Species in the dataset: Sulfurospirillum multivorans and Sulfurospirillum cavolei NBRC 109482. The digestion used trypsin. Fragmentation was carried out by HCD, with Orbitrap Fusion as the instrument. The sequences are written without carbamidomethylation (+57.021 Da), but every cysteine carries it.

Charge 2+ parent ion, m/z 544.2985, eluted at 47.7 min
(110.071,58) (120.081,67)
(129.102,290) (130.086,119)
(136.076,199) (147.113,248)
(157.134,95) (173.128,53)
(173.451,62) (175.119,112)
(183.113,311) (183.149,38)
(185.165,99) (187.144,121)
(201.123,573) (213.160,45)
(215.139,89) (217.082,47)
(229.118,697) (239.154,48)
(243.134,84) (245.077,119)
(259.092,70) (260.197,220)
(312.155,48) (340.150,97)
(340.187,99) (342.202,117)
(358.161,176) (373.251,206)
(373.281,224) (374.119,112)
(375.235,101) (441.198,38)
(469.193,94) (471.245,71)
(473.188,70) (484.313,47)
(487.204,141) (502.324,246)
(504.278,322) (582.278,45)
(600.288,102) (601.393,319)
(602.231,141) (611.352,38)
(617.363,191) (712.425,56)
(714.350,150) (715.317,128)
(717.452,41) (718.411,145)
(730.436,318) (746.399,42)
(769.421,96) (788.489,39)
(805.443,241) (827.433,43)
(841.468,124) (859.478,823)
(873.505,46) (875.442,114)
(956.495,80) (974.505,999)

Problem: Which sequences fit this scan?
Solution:
- LDEEVELLK, 99%

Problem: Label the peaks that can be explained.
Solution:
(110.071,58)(none) (120.081,67)(none)
(129.102,290)(y1-H2O) (130.086,119)(y1-NH3)
(136.076,199)(none) (147.113,248)(y1)
(157.134,95)(none) (173.128,53)(none)
(173.451,62)(none) (175.119,112)(none)
(183.113,311)(none) (183.149,38)(none)
(185.165,99)(none) (187.144,121)(none)
(201.123,573)(a2) (213.160,45)(none)
(215.139,89)(EL-CO internal) (217.082,47)(DE-CO internal)
(229.118,697)(b2) (239.154,48)(none)
(243.134,84)(EL internal) (245.077,119)(DE internal)
(259.092,70)(EE internal) (260.197,220)(y2)
(312.155,48)(none) (340.150,97)(b3-H2O)
(340.187,99)(none) (342.202,117)(VEL internal)
(358.161,176)(b3) (373.251,206)(none)
(373.281,224)(y3) (374.119,112)(DEE internal)
(375.235,101)(none) (441.198,38)(none)
(469.193,94)(b4-H2O) (471.245,71)(EVEL internal)
(473.188,70)(DEEV internal) (484.313,47)(y4-H2O)
(487.204,141)(b4) (502.324,246)(y4)
(504.278,322)(none) (582.278,45)(none)
(600.288,102)(none) (601.393,319)(y5)
(602.231,141)(none) (611.352,38)(none)
(617.363,191)(none) (712.425,56)(y6-H2O)
(714.350,150)(none) (715.317,128)(b6)
(717.452,41)(none) (718.411,145)(none)
(730.436,318)(y6) (746.399,42)(none)
(769.421,96)(none) (788.489,39)(none)
(805.443,241)(none) (827.433,43)(none)
(841.468,124)(y7-H2O) (859.478,823)(y7)
(873.505,46)(none) (875.442,114)(none)
(956.495,80)(y8-H2O) (974.505,999)(y8)
Probable co-eluting peptide: MDKPLEISTIETVR (3+), giving y1 175.12, y3 375.24, y4 504.28, y5 617.36, b6 714.35, y6 718.41, y7 805.44, b7 827.43